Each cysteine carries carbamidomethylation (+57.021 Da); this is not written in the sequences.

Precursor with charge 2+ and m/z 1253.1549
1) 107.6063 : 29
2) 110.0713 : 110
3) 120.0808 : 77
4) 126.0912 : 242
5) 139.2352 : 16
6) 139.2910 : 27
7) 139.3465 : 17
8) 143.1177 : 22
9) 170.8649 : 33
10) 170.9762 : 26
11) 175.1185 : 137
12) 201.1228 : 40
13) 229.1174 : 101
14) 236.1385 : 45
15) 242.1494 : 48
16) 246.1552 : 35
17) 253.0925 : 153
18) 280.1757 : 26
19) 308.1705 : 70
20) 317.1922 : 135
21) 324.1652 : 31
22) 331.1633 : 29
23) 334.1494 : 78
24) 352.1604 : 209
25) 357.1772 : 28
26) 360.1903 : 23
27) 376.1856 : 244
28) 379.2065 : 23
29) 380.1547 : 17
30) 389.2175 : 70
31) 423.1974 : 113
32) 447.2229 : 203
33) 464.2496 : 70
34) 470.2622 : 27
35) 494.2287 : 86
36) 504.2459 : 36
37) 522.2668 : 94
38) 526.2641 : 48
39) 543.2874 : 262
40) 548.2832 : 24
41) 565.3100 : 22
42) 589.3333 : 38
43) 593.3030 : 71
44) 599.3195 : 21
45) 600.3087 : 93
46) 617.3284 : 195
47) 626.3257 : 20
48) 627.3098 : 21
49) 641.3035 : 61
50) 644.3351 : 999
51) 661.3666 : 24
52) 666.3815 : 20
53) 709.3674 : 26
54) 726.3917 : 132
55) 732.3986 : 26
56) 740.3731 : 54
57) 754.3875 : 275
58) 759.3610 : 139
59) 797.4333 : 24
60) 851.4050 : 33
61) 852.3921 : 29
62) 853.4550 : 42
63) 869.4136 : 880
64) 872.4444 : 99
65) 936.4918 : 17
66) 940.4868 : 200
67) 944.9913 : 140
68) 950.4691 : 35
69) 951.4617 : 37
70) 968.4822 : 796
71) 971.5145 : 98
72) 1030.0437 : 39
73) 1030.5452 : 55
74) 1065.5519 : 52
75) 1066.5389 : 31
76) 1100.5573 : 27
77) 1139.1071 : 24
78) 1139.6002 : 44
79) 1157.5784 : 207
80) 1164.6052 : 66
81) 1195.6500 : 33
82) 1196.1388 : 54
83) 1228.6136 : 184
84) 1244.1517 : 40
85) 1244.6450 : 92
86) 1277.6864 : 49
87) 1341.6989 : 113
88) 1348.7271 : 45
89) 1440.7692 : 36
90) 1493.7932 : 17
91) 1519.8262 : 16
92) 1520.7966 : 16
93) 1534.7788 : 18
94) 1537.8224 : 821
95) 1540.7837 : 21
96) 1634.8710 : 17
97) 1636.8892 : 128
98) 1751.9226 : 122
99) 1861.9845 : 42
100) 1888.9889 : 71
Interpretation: DLFAK[+42.0106]HDVPVLAGEVIDTPEAAR (0.99)
PTMs: acetylation on K5
Formula: C112H177N29O36
Calculated mass: 2504.2911 Da
Precursor mass error: +1.7 ppm
Explained intensity: 86%
Backbone bonds with an ion: 21 of 22
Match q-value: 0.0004
From protein: Succinate--CoA ligase [ADP-forming] subunit beta 1 (sucC1, Q9KY56)
Location: 10-32
Order not shown by the fragments: D1-L2
Identified fragments:
- y1, 175.12
- y2, 246.16
- y3, 317.19
- y5, 543.29
- y6, 644.34
- y7, 759.36
- y8, 872.44
- y9, 971.51
- y10, 1100.56
- y11, 1157.58
- y12, 1228.61
- y13, 1341.70
- y14, 1440.77
- y15, 1537.82
- y16, 1636.89
- y17, 1751.92
- y18, 1888.99
- y18 2+, 944.99
- y19 2+, 1030.04
- b2, 229.12
- b3, 376.19
- b4, 447.22
- b5, 617.33
- b6, 754.39
- b7, 869.41
- b8, 968.48
- b10, 1164.61
- b11, 1277.69
- b12, 1348.73
- b14, 1534.78
- b19 2+, 1030.55
- y5-NH3, 526.26
- y6-H2O, 626.33
- y6-NH3, 627.31
- y15-NH3, 1520.80
- b5-H2O, 599.32
- b7-H2O, 851.41
- b7-NH3, 852.39
- b8-H2O, 950.47
- b8-NH3, 951.46
- a2, 201.12
- a5, 589.33
- a6, 726.39
- a8, 940.49
- parent-H2O 2+, 1244.15
- parent-NH3 2+, 1244.65
- AK[+42.0106] internal, 242.15
- HD internal, 253.09
- K[+42.0106]H-CO internal, 280.18
- K[+42.0106]H internal, 308.17
- HDV internal, 352.16
- AGEV internal, 357.18
- AK[+42.0106]H internal, 379.21
- FAK[+42.0106] internal, 389.22
- K[+42.0106]HD internal, 423.20
- K[+42.0106]HDV internal, 522.27
- imm H, 110.07
- imm F, 120.08
- imm K(ac)-NH3, 126.09
- imm K(ac), 143.12

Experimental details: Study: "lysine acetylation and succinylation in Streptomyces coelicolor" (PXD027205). Sample organism: Streptomyces coelicolor. Enzyme: trypsin. MS/MS on Q Exactive HF-X, fragmentation by HCD.